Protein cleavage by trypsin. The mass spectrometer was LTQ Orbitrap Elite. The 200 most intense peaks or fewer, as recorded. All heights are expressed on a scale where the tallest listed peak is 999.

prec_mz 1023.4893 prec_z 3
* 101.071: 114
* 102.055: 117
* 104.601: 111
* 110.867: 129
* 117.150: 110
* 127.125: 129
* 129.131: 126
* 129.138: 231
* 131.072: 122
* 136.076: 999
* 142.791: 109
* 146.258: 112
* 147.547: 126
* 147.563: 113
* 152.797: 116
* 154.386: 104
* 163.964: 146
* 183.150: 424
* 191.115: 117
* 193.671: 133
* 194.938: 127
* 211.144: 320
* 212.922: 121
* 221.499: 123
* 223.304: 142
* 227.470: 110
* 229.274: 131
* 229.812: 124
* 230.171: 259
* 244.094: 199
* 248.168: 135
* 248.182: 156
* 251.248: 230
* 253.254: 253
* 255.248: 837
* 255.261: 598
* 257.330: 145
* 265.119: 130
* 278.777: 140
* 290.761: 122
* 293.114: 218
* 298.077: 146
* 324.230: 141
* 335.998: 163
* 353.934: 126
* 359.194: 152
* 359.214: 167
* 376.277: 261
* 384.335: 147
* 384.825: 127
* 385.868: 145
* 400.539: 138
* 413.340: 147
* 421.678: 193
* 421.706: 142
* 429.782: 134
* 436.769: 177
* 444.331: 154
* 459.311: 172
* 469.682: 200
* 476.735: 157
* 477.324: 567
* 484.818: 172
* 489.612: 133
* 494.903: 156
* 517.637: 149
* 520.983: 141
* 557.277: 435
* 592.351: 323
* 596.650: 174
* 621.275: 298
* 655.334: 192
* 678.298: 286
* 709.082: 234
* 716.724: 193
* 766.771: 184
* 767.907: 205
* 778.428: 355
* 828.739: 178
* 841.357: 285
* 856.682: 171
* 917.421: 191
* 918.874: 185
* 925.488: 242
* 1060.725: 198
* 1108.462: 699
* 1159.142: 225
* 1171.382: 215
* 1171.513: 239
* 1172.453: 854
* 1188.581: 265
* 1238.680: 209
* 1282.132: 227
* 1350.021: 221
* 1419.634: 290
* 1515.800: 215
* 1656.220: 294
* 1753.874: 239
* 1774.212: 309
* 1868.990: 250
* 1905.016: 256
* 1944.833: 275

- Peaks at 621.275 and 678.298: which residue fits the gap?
  The spacing comes out at 57.023. That corresponds to glycine (G), residue mass 57.021.

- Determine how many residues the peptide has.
  Its length is 21 residues.

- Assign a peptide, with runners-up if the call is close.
  (tmt)-EM(ox)N(deam)GYESDLYEPLLDQFWDTK(tmt), probability 0.99

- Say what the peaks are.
  Q immonium (101.071), E immonium (102.055), reporter ion (127.125), reporter ion (129.131), reporter ion (129.138), Y immonium (136.076), cleaved tag (230.171), internal PLL (324.230), b1 (359.214), y1 (376.277), y2-H2O (459.311), y2 (477.324), b3-CH4SO (557.277), y3 (592.351), b3 (621.275), b4 (678.298), y4 (778.428), b5 (841.357), y5 (925.488), b8-CH4SO (1108.462), b8 (1172.453)

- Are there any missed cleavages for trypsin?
  Zero missed sites.